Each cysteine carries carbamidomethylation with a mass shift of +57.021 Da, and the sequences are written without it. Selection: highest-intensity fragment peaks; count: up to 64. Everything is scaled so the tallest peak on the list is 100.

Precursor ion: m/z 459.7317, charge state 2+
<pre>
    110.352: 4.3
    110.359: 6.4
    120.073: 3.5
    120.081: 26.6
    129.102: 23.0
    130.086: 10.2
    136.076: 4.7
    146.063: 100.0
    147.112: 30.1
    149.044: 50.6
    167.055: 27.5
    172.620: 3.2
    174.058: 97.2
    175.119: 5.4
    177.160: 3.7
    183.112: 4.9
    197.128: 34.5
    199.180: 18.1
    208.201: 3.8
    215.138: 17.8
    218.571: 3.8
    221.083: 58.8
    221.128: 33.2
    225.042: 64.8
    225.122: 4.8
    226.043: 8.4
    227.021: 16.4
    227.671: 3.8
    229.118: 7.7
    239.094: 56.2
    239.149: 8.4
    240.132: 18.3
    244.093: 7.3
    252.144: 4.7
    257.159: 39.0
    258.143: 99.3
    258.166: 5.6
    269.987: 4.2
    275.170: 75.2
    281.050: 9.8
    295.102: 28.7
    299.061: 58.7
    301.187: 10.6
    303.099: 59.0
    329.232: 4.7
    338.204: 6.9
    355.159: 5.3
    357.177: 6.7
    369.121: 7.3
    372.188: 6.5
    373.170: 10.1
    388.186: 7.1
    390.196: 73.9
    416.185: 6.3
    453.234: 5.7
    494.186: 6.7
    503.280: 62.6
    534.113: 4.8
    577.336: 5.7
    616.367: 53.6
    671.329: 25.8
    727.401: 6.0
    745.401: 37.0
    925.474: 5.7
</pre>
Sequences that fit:
* [+42.0106]-MELLDQK, 99%
Precursor mass error: -4.3 ppm | Bond coverage: 6 of 6 | Precursor neutral mass: 917.449 Da
Ion assignments: y1-H2O (129.102) | y1-NH3 (130.086) | a1 (146.063) | y1 (147.112) | b1 (174.058) | int. LD (229.118) | int. DQ (244.093) | y4++ (252.144) | y2-H2O (257.159) | y2-NH3 (258.143) | y2 (275.170) | b2 (303.099) | int. LDQ (357.177) | y3-H2O (372.188) | y3-NH3 (373.170) | a3 (388.186) | y3 (390.196) | b3 (416.185) | y4 (503.280) | y5 (616.367) | y6-H2O (727.401) | y6 (745.401)

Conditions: The biological material was derived from Homo sapiens. The sample was digested using trypsin. Fragmentation method: HCD.